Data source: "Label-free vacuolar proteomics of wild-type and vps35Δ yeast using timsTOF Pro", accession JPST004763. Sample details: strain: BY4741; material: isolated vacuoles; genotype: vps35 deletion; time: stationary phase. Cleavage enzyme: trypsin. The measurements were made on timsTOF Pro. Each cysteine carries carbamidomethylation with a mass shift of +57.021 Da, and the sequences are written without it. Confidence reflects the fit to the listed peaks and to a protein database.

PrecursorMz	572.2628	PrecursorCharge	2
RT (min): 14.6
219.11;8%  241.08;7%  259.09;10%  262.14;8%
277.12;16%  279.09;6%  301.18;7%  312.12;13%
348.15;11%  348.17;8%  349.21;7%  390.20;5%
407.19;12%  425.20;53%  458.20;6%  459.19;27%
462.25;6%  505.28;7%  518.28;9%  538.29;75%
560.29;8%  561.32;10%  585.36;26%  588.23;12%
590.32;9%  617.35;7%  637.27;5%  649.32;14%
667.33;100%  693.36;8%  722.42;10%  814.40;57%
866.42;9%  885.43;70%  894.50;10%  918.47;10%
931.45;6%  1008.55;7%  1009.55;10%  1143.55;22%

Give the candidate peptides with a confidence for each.
#1 EEAFEIYDK, 99%

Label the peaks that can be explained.
241.08 -> b(2)-H2O; 259.09 -> b(2); 262.14 -> y(2); 277.12 -> FE internal; 312.12 -> b(3)-H2O; 348.15 -> EAF internal; 407.19 -> y(3)-H2O; 425.20 -> y(3); 459.19 -> b(4)-H2O; 538.29 -> y(4); 588.23 -> b(5)-H2O; 649.32 -> y(5)-H2O; 667.33 -> y(5); 814.40 -> y(6); 885.43 -> y(7)
Looks chimeric with: AEQTYINTAHPDLLK (3+), giving 585.36 -> y(5); 722.42 -> y(6); 894.50 -> y(8); 1008.55 -> y(9)